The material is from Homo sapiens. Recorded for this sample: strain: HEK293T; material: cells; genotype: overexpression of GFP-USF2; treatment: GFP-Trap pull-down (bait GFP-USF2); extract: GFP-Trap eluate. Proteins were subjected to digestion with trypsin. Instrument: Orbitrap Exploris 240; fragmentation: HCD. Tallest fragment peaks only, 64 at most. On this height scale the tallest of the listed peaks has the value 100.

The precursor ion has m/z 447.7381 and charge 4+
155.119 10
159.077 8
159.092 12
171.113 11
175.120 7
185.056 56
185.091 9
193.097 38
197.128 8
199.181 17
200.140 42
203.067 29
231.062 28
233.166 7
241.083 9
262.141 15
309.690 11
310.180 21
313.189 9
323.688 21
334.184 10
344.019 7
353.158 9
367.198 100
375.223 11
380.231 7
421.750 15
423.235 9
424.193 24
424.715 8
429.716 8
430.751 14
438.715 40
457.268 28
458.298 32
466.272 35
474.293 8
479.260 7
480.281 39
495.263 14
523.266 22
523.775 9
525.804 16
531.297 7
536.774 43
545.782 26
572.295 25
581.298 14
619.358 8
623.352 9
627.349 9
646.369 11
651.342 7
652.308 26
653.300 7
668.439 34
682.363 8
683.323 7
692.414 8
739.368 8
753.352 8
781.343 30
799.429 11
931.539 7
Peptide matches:
- DDPSKPVHLTAFLGYK: 0.99
Mods: none; Precursor mass error: -1.2 ppm; Backbone bonds with an ion: 10 of 15; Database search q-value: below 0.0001; Protein: Large ribosomal subunit protein uL3 (RPL3, P39023); Location: 35-50; Taxon: Homo sapiens
Assigned peaks: y3 = 367.198, b10-H2O^2 = 536.774, b8^2 = 438.715, y4 = 480.281, a2 = 203.067, b2 = 231.062, b10^2 = 545.782, b11-H2O^2 = 572.295, y2 = 310.180, b9^2 = 495.263, b11^2 = 581.298, int(PSKPVH) = 646.369, y7 = 799.429, y11^2 = 623.352, int(PSK) = 313.189, int(HLTA) = 423.235, y5 = 627.349, int(PVHLTA) = 619.358, b7 = 739.368, b8-H2O^2 = 429.716